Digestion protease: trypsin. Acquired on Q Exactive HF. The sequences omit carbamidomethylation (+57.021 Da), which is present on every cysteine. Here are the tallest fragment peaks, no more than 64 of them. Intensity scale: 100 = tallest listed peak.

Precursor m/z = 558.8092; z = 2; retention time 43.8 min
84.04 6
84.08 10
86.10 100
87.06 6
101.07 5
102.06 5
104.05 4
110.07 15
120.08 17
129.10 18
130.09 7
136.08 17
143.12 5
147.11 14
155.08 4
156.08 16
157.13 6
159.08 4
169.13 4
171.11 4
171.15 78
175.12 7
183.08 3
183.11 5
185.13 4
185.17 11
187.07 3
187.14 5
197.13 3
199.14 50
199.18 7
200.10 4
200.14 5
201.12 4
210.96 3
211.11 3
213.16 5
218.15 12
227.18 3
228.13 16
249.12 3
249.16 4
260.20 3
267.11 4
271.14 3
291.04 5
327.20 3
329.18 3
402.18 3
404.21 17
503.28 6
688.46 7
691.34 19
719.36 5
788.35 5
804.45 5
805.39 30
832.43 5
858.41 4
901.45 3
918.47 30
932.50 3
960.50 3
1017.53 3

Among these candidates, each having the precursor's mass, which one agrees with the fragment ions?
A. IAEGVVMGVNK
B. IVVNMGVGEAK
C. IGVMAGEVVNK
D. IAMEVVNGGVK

Answer: B
Matched ions (b and y): 3 for A, 7 for B, 2 for C and 3 for D.

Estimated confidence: firm, 99%
Peaks accounted for: 86.10 [imm. L/I], 805.39 [y8], 691.34 [y7], 129.10 [y1-H2O], 404.21 [y4], 147.11 [y1], 218.15 [y2], 185.17 [a2], 84.08 [imm. K-NH3], 130.09 [y1-NH3], 84.04 [imm. E-H2O], 503.28 [y5], 87.06 [imm. N], 213.16 [b2], 102.06 [imm. E], 200.14 [y2-H2O], 104.05 [imm. M], 201.12 [y2-NH3], 329.18 [y3-H2O], 402.18 [internal VNMG]